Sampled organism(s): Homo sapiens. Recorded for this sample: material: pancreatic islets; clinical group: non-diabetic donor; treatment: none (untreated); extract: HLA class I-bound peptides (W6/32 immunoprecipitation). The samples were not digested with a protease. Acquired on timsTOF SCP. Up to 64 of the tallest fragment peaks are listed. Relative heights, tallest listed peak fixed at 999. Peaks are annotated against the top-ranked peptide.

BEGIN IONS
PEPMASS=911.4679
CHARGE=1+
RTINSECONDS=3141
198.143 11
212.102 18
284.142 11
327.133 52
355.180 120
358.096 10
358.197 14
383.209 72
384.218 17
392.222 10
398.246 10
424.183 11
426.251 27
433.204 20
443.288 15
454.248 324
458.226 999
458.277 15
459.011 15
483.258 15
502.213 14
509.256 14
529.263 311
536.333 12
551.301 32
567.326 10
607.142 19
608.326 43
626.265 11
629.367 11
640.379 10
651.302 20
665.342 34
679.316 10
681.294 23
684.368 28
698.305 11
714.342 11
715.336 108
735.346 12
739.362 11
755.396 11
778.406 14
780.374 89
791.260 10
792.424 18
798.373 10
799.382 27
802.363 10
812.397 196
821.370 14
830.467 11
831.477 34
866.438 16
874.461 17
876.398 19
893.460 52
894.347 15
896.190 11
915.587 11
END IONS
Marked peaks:
ion	m/z
y5	458.226
b4	454.248
y6	529.263
y8	812.397
int(PWA)	355.180
y7	715.336
b8	780.374
b3	383.209
int(PGGD)	327.133
precursor-H2O	893.460
b6	608.326
b7	665.342
b5	551.301
a4	426.251
int(PGG)	212.102
b3 M+1	384.218
int(PWAPG)	509.256
int(PW)	284.142
Plausible peptides:
- VPWAPGGDL, 99%
Modified residues: none
Elemental formula: C43H62N10O12
Error: +6.3 ppm
Matched intensity: 81%
Residues whose order the peaks leave open: none